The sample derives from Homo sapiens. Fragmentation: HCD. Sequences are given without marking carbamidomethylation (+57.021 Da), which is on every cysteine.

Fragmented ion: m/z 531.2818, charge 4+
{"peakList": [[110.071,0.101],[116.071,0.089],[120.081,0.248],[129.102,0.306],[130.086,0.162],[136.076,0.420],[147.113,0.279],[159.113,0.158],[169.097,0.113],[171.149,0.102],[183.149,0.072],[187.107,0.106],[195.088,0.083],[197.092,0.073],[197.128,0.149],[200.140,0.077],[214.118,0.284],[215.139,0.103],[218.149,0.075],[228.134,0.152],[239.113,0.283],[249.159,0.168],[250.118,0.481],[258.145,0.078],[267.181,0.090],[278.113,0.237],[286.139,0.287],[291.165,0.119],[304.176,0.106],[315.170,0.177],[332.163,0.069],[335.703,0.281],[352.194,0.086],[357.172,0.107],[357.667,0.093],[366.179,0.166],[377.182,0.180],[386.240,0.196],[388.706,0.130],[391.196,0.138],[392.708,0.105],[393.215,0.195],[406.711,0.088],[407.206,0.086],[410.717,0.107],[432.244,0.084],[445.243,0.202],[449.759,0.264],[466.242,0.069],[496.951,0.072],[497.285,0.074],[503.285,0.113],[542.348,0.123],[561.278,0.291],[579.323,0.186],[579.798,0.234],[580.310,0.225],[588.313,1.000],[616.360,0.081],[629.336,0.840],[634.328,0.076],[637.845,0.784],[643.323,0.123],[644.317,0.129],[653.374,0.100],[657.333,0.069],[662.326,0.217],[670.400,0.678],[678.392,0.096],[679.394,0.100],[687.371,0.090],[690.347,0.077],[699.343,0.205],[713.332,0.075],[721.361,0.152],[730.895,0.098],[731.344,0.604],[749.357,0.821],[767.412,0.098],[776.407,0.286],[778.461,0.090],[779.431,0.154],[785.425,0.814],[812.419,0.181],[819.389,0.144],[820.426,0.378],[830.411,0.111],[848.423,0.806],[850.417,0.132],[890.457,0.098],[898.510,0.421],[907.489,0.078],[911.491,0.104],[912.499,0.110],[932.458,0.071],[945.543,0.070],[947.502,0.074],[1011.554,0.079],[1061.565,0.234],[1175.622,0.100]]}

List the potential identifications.
FRQETSVVNYIDQRPAAK
Est. probability: 0.99

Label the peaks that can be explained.
immonium F at 120.081 | y1-H2O at 129.102 | y1-NH3 at 130.086 | immonium Y at 136.076 | y1 at 147.113 | int. SV-CO at 159.113 | int. PA at 169.097 | int. SV at 187.107 | y2-H2O at 200.140 | int. VN at 214.118 | y2 at 218.149 | int. NY-CO at 250.118 | int. NY at 278.113 | b2 at 304.176 | y6++ at 335.703 | b6-H2O++ at 366.179 | int. VNY at 377.182 | y4 at 386.240 | int. NYI at 391.196 | y7++ at 393.215 | y8++ at 449.759 | y5 at 542.348 | b4 at 561.278 | y10-NH3++ at 579.798 | y10++ at 588.313 | y11-NH3++ at 629.336 | a5 at 634.328 | y11++ at 637.845 | b5-H2O at 644.317 | y6-NH3 at 653.374 | b5 at 662.326 | y6 at 670.400 | y12++ at 687.371 | a6 at 721.361 | y13++ at 730.895 | b6-H2O at 731.344 | b6 at 749.357 | y7-H2O at 767.412 | y7 at 785.425 | a7 at 820.426 | b7-H2O at 830.411 | b7 at 848.423 | y8 at 898.510 | b8 at 947.502 | y9 at 1061.565 | y10 at 1175.622

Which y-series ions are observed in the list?
y1, y2, y4, y5, y6, y7, y8, y9, y10, y11, y12 and y13.